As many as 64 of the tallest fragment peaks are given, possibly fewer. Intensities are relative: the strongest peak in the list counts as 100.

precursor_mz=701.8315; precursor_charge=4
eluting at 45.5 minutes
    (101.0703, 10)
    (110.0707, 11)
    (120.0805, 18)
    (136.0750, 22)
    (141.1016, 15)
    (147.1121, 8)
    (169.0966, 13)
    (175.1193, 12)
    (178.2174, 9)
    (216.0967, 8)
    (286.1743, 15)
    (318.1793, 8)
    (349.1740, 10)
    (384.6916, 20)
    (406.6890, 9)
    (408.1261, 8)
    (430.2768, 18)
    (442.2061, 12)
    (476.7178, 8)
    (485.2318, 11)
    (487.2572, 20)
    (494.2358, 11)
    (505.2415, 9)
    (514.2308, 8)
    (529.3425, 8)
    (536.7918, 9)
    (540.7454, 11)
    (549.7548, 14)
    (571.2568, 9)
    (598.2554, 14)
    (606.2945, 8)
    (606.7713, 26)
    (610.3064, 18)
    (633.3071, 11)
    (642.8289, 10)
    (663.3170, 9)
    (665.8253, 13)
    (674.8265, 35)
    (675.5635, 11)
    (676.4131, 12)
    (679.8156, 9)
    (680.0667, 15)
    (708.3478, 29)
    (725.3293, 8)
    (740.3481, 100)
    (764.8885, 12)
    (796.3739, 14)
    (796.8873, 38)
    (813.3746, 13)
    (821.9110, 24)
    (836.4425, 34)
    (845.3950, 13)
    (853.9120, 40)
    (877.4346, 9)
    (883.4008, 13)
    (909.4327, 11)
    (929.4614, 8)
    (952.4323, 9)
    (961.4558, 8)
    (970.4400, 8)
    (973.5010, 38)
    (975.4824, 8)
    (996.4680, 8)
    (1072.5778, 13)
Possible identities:
1. APAQHQYSSQNLMEM[Oxidation]VHC[Carbamidomethyl]FVALAR, very likely, 95%
Modified residues: oxidation on M15 and carbamidomethylation on C18
Elemental formula: C120H186N36O36S3
Monoisotopic mass: 2803.2993 Da
Precursor error: -0.8 ppm
Intensity explained: 82%
Bond coverage: 18 of 23
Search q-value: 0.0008
Order taken from the database: A1-P2, A3-H5, A21-A23
Peak labels: 175.1193 [y1], 430.2768 [y4], 529.3425 [y5], 676.4131 [y6], 836.4425 [y7], 973.5010 [y8], 487.2572 [y8(2+)], 1072.5778 [y9], 536.7918 [y9(2+)], 610.3064 [y10(2+)], 674.8265 [y11(2+)], 740.3481 [y12(2+)], 796.8873 [y13(2+)], 853.9120 [y14(2+)], 961.4558 [y16(2+)], 169.0966 [b2], 505.2415 [b5], 633.3071 [b6], 796.3739 [b7], 883.4008 [b8], 442.2061 [b8(2+)], 970.4400 [b9], 549.7548 [b10(2+)], 606.7713 [b11(2+)], 663.3170 [b12(2+)], 642.8289 [y11-64(2+)], 665.8253 [y11-18(2+)], 708.3478 [y12-64(2+)], 764.8885 [y13-64(2+)], 821.9110 [y14-64(2+)], 845.3950 [y14-17(2+)], 909.4327 [y15-17(2+)], 929.4614 [y16-64(2+)], 996.4680 [y17-17(2+)], 952.4323 [b9-18], 476.7178 [b9-18(2+)], 540.7454 [b10-18(2+)], 598.2554 [b11-17(2+)], 141.1016 [a2], 216.0967 [internal SQ], 318.1793 [internal FVA], 408.1261 [internal MEM[Oxidation]], 725.3293 [internal PAQHQY], 101.0703 [immonium Q], 110.0707 [immonium H], 120.0805 [immonium F], 136.0750 [immonium Y]

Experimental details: Experimental condition: run type: standard; material: synthetic tryptic peptide pool. Recorded with HCD fragmentation (instrument: Orbitrap Fusion ETD). The sample consists of synthetic peptides.